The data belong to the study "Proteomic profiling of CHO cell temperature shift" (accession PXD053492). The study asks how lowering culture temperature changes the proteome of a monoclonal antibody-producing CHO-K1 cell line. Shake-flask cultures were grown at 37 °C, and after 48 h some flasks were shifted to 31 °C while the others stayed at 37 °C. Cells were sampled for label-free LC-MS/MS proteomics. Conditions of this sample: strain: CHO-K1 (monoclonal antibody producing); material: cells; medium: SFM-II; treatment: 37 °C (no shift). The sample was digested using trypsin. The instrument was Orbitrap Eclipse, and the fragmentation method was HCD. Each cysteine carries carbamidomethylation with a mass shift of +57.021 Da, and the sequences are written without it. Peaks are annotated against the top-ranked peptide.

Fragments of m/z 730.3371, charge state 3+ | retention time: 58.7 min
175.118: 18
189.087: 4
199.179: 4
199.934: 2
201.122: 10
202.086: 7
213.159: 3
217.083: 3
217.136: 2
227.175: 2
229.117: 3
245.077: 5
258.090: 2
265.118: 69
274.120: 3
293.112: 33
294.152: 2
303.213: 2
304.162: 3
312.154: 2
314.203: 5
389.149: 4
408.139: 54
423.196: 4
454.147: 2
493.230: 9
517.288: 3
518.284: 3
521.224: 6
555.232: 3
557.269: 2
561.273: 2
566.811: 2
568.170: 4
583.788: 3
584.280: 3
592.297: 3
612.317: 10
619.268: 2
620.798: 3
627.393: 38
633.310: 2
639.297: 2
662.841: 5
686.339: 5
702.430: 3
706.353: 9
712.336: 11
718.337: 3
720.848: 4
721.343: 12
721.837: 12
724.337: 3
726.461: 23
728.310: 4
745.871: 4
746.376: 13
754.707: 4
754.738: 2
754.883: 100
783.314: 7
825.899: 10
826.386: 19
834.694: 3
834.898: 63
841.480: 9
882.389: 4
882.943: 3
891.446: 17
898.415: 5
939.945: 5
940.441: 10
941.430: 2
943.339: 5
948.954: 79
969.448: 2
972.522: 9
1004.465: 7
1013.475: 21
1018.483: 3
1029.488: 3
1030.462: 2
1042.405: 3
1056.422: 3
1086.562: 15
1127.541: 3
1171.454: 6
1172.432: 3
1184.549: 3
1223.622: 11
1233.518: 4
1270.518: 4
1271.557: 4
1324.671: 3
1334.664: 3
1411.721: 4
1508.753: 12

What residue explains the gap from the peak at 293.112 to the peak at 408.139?
For a gap of 115.027, the match is aspartate (D), with residue mass 115.027.

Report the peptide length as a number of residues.
The peptide is 18 residues long.

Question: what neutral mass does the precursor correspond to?
Neutral mass: 2187.989 Da; formula: (m/z − 1.00728) × 3.

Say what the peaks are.
175.118 y1 +R, 303.213 y2 +K, 627.393 y5 +PNI, 314.203 y5++, 726.461 y6 +V, 841.480 y7 +D, 972.522 y8 +M, 1086.562 y9 +N, 1223.622 y10 +H, 612.317 y10++, 1324.671 y11 +T, 662.841 y11++, 1411.721 y12 +S, 706.353 y12++, 1508.753 y13 +P, 754.883 y13++, 834.898 y14++ +C, 891.446 y15++ +I, 948.954 y16++ +D, 1013.475 y17++ +E, 293.112 b2 +YE, 408.139 b3 +D, 521.224 b4 +I, 745.871 y13-H2O++, 746.376 y13-NH3++, 825.899 y14-H2O++, 826.386 y14-NH3++, 939.945 y16-H2O++, 940.441 y16-NH3++, 1004.465 y17-H2O++, 265.118 a2, 493.230 a4, 724.337 precursor-H2O+++, 189.087 int. ST, 201.122 int. DI-CO, 217.083 int. ED-CO, 229.117 int. DI, 245.077 int. ED, 258.090 int. CP, 274.120 int. IC, 312.154 int. DVP, 389.149 int. DIC, 423.196 int. PSTH

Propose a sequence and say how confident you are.
1. YEDICPSTHNMDVPNIKR - secure

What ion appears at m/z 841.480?
The peak at m/z 841.480 comes from y7, that is, the last 7 residues (DVPNIKR), charge 1+.